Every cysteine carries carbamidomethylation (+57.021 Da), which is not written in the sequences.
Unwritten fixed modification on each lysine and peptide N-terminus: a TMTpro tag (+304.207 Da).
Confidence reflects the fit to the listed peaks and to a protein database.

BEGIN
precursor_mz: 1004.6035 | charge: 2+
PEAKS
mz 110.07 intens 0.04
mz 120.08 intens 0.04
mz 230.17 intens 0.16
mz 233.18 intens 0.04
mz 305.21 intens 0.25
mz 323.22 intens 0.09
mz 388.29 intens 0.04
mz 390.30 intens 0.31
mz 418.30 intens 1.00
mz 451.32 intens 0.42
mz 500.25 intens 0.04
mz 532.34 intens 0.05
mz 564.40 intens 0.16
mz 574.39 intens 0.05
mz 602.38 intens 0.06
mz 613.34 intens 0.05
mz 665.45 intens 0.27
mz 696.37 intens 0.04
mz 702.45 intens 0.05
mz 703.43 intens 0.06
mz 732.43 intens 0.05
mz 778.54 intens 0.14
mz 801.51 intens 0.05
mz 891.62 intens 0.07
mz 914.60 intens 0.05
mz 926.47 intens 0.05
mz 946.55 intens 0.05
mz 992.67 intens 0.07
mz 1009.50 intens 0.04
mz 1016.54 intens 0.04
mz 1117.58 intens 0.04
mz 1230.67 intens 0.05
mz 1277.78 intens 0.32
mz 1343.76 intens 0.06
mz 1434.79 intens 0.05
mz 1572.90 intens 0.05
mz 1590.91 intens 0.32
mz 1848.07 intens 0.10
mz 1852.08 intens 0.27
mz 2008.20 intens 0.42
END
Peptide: LPSEPGMTLLTIK
Match probability: 0.99
Modifications: only the fixed ones | Calculated mass: 2007.1935 Da | Precursor mass error: -0.5 ppm | Explained intensity: 76% | Source protein: Axin interactor, dorsalization-associated protein isoform X1 (AIDA, A0A9F2R2D5) | Location: 164-176 | Observed mass: 2007.192 Da | Order not fixed by the main ion series: P2-S3, P5-M7
Fragment matches: 418.30 b1, 451.32 y1, 2008.20 prec, 1277.78 y9, 1590.91 y12, 390.30 a1, 665.45 y3, 305.21 cleaved tag, 564.40 y2, 778.54 y4, 891.62 y5, 992.67 y6, 1343.76 b10, 602.38 b3, 1230.67 b9, 1572.90 y12-H2O, 574.39 a3, 613.34 int PGMTLL, 1016.54 b7, 500.25 int PGMTL, 1117.58 b8

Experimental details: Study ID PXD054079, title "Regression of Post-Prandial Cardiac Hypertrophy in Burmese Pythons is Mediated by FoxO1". Species: Python bivittatus. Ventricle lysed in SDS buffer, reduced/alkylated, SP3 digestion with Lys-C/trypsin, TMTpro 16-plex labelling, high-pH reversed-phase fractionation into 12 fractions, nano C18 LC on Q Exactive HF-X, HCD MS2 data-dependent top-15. Conditions of this sample: material: heart ventricle tissue; mixed: pooled feeding timepoints (TMT multiplex). The sample was digested using trypsin. Which instrument? Q Exactive HF-X. Fragment m/z values are singly charged equivalents where a charge could be assigned, and as recorded otherwise.